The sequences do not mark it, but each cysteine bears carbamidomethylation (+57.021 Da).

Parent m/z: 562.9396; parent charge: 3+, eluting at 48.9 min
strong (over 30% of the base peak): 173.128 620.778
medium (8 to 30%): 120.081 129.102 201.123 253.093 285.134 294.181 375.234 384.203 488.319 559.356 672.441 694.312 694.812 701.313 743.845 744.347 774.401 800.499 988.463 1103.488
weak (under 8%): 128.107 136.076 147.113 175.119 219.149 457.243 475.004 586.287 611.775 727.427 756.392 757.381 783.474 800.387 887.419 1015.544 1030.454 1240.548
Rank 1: TVVFHDTSVDEYFK [0.99]
Mods: none
Calculated monoisotopic mass: 1685.7937 Da
Mass error: +1.9 ppm
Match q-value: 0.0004
Protein match: Large ribosomal subunit protein bL31B-1 (rpmE2-1, P0A7N3)
Measured neutral mass: 1685.797 Da
Order not shown by the fragments: T1-V2
Annotated peaks: 120.081 (Imm-F), 129.102 (y1-H2O), 136.076 (Imm-Y), 147.113 (y1), 173.128 (a2), 201.123 (b2), 253.093 (HD internal), 285.134 (y4-NH3^2+), 294.181 (y2), 384.203 (VFH internal), 457.243 (y3), 586.287 (y4), 611.775 (y10-H2O^2+), 620.778 (y10^2+), 694.312 (y11^2+), 694.812 (y11^2+ M+1), 701.313 (y5), 743.845 (y12^2+), 744.347 (y12^2+ M+1), 800.387 (b7), 887.419 (b8), 988.463 (y8), 1103.488 (y9), 1240.548 (y10)

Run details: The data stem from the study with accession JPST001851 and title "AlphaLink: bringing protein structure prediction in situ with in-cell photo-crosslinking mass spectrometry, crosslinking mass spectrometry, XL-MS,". The biological material was derived from Escherichia coli. Photo-leucine labelled E. coli UV-crosslinked in cells; membrane enrichment, SDS-PAGE in-gel trypsin digestion, SCX then SEC fractionation; C18 nanoLC on Orbitrap Fusion Lumos, DDA, decision-tree HCD, Orbitrap MS2. Conditions of this sample: run type: fraction series; strain: K12; material: cells; treatment: photo-leucine labelling and in-cell UV crosslinking; dose: 0.75 mM photo-leucine; time: 22 h growth; medium: M9 minimal medium with 0.2% glucose; extract: membrane fraction, crosslinked peptides enriched by SCX and SEC; fraction: SCX20_SEC10. The enzyme used for digestion was trypsin. These spectra were measured on Orbitrap Fusion Lumos.